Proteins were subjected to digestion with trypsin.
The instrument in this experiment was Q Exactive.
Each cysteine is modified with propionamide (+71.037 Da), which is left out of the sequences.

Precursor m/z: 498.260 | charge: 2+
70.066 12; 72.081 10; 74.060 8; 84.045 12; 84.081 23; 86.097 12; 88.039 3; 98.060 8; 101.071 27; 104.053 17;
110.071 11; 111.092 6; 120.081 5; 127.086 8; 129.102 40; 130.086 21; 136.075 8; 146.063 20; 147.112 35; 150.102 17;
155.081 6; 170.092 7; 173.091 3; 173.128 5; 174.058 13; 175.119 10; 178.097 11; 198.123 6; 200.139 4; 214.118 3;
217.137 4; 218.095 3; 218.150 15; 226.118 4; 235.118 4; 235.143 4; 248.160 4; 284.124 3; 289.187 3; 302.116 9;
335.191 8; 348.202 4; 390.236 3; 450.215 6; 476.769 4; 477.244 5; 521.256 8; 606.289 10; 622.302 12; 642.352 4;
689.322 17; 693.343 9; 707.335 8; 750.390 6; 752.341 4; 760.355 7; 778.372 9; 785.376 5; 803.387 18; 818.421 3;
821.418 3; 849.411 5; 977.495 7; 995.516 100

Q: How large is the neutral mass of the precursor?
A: Neutral mass = 2 × (m/z − 1.00728) = 994.505 Da.

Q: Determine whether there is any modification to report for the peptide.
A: None to report.

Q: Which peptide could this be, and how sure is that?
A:
1. PGAEPPSAAAK	0.99

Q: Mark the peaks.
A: 147.112 [y1 +K] | 218.150 [y2 +A] | 289.187 [y3 +A] | 155.081 [b2 +PG] | 226.118 [b3 +A] | 707.335 [b8] | 778.372 [b9 +A] | 849.411 [b10 +A] | 129.102 [y1-H2O] | 130.086 [y1-NH3] | 200.139 [y2-H2O] | 689.322 [b8-H2O] | 760.355 [b9-H2O] | 127.086 [a2] | 198.123 [a3] | 821.418 [a10] | 995.516 [parent] | 214.118 [int. AAA] | 70.066 [Imm-P] | 84.045 [Imm-E-H2O] | 84.081 [Imm-K-NH3]

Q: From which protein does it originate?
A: Microtubule cross-linking factor 1 (MTCL1, Q9Y4B5), residues 148 to 158.

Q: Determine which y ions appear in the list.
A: y1, y2 and y3.

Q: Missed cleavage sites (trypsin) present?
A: No.

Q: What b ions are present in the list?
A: b2, b3, b8, b9 and b10.